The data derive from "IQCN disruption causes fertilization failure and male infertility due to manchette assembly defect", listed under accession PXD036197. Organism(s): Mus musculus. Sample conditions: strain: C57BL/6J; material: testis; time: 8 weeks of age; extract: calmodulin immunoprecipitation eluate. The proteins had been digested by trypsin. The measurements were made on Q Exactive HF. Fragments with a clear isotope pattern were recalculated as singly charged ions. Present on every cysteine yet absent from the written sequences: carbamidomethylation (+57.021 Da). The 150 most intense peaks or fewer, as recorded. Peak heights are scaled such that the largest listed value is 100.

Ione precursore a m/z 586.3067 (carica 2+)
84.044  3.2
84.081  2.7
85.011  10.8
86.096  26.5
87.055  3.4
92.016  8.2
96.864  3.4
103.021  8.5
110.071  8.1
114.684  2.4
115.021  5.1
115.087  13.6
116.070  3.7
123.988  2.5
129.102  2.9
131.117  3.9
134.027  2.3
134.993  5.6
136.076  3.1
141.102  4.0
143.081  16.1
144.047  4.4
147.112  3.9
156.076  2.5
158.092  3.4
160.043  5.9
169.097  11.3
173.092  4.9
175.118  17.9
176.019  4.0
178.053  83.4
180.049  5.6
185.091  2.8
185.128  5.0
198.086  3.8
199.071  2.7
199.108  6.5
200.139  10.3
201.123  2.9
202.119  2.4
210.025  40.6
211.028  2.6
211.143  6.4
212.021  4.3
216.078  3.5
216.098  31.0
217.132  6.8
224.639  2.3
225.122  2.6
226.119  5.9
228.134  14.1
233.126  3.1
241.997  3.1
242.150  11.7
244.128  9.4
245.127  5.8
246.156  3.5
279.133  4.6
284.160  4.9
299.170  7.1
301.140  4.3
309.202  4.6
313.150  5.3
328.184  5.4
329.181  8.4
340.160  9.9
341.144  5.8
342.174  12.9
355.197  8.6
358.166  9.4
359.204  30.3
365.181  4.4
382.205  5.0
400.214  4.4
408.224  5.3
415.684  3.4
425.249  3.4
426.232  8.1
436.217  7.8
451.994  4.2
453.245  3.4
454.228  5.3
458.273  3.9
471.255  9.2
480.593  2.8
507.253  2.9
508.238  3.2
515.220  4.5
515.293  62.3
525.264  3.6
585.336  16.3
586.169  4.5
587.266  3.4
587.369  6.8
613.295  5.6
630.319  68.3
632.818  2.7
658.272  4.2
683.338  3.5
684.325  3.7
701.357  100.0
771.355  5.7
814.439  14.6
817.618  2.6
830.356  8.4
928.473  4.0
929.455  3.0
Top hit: AATNLADGVPSR
Reliability: 99%
Modifications: none | Formula: C48H82N16O18 | Monoisotopic mass: 1170.5993 Da | Intensity explained: 53% | Bonds covered: 9 of 11 | Precursor neutral mass: 1170.599 Da | Specificity: one end was not made by the enzyme | Order taken from the database: P10-S11
Peak labels:
imm L/I	86.096
imm N	87.055
a2	115.087
b2	143.081
y1-17	158.092
internal-AT	173.092
y1	175.118
internal-PS	185.091
internal-LA	185.128
internal-TN-18	198.086
internal-NL-28	200.139
internal-TN	216.098
b3-18	226.119
internal-NL	228.134
b3	244.128
y2-17	245.127
internal-VPS	284.160
internal-NLA	299.170
internal-TNL	329.181
b4-18	340.160
b4-17	341.144
y3-17	342.174
y3	359.204
b5-18	453.245
b5-17	454.228
y4	458.273
b5	471.255
y5	515.293
b6-17	525.264
y6-17	613.295
y6	630.319
y7-17	684.325
y7	701.357
y8	814.439